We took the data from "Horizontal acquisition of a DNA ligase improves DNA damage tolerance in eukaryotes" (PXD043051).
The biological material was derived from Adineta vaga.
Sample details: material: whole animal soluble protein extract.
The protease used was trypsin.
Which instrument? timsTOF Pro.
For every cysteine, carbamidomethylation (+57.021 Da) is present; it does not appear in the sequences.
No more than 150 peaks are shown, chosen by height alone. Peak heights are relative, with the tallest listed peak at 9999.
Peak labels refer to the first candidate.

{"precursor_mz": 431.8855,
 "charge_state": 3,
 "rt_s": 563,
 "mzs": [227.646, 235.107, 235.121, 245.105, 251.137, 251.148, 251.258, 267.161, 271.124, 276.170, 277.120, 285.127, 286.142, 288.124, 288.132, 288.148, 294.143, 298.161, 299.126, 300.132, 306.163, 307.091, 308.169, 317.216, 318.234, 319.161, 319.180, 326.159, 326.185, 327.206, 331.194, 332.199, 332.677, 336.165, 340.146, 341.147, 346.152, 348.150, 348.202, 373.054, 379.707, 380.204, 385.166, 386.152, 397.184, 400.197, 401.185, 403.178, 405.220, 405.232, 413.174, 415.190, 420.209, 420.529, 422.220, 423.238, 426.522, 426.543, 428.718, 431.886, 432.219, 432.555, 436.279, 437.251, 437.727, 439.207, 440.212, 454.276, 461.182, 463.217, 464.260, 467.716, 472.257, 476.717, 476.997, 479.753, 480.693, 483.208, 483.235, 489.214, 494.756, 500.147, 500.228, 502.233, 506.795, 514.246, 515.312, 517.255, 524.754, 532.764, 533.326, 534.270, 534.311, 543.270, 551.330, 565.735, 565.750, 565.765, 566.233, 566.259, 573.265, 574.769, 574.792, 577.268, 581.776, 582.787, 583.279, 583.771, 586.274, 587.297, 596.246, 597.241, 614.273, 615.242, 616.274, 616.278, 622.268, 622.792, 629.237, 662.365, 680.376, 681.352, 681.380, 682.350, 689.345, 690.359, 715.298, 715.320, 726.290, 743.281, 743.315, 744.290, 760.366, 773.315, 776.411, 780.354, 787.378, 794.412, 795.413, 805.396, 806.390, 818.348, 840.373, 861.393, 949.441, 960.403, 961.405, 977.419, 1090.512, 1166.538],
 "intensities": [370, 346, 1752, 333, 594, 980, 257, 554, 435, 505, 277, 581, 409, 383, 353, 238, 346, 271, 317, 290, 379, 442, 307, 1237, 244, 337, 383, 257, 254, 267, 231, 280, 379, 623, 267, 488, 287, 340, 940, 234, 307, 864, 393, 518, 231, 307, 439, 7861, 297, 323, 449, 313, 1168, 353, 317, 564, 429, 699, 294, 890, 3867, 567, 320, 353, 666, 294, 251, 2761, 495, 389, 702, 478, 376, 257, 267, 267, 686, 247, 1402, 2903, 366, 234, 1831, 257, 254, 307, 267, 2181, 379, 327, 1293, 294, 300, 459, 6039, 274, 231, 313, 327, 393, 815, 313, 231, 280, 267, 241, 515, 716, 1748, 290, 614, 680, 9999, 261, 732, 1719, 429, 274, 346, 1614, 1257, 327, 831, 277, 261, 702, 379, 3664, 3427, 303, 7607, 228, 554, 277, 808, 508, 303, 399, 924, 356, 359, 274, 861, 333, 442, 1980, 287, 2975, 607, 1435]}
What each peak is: y3 317.22, y4 454.28, y4 2+ 227.65, y5 551.33, y5 2+ 276.17, y6 680.38, y7 794.41, b2 288.15, b3 403.18, b4 500.23, b5 614.27, b6 743.32, b7 840.37, b8 977.42, b8 2+ 489.21, b9 1090.51, y4-NH3 437.25, y5-NH3 534.31, y6-H2O 662.37, y7-H2O 776.41, y8-NH3 2+ 437.73, y9-H2O 2+ 494.76, b2-NH3 271.12, b3-H2O 385.17, b3-NH3 386.15, b4-NH3 483.21, b5-NH3 597.24, b5-NH3 2+ 299.13, b6-NH3 726.29, b8-NH3 960.40, b10-NH3 2+ 565.77, a5 586.27, a6 715.32, precursor 3+ 431.89, int(PH) 235.12, int(PNE) 341.15, int(PHI) 348.20, int(RDPN) 483.24, y6 M+1 681.38, b8-NH3 M+1 961.41
Candidates, best first:
#1 MRDPNEPHIGK (prob. 99%)
Calculated mass: 1292.6296 Da
Precursor error: +3.9 ppm
Intensity explained: 58%
Bonds covered: 8 of 10
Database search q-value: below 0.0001
Precursor neutral mass: 1292.635 Da
Order not fixed by the main ion series: M1-R2, G10-K11